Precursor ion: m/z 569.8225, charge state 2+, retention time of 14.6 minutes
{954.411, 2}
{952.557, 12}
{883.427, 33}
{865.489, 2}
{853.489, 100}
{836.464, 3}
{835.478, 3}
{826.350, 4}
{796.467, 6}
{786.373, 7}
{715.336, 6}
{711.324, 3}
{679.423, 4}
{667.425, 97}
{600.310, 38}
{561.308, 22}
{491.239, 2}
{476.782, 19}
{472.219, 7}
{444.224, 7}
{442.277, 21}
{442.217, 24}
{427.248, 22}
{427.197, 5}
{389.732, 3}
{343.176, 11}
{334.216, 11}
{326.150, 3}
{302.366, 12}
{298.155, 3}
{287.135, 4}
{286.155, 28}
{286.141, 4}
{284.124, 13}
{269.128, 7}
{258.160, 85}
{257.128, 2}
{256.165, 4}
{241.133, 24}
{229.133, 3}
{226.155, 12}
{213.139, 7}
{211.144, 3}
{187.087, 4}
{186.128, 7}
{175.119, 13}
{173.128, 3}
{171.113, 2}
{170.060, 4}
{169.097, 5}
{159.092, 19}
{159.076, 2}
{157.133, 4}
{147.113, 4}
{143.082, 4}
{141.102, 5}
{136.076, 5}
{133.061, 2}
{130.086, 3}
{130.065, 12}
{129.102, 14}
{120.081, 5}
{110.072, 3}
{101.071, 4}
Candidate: WVGEPKPVAR, 0.99
PTMs: none; Precursor error: +0.9 ppm; Share of listed intensity explained: 64%; Backbone bonds with an ion: 6 of 9; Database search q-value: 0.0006; Order not fixed by the main ion series: P5-K6, P7-A9
Annotated peaks: 159.092 is imm. W; 171.113 is VA internal; 175.119 is y(1)+; 226.155 is PK internal; 258.160 is a(2)+; 284.124 is GEP internal; 286.141 is VGE internal; 286.155 is b(2)+; 334.216 is y(6)++; 343.176 is b(3)+; 389.732 is y(7)-H2O++; 427.248 is y(8)++; 442.277 is y(4)+; 444.224 is a(4)+; 472.219 is b(4)+; 476.782 is y(9)++; 561.308 is parent-NH3++; 667.425 is y(6)+; 796.467 is y(7)+; 835.478 is y(8)-H2O+; 836.464 is y(8)-NH3+; 853.489 is y(8)+; 952.557 is y(9)+

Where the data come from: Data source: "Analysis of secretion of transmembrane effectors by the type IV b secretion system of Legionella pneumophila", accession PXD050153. Sample source (organism): Legionella pneumophila. The sample was digested using trypsin. MS2 spectra: HCD, acquired on Q Exactive.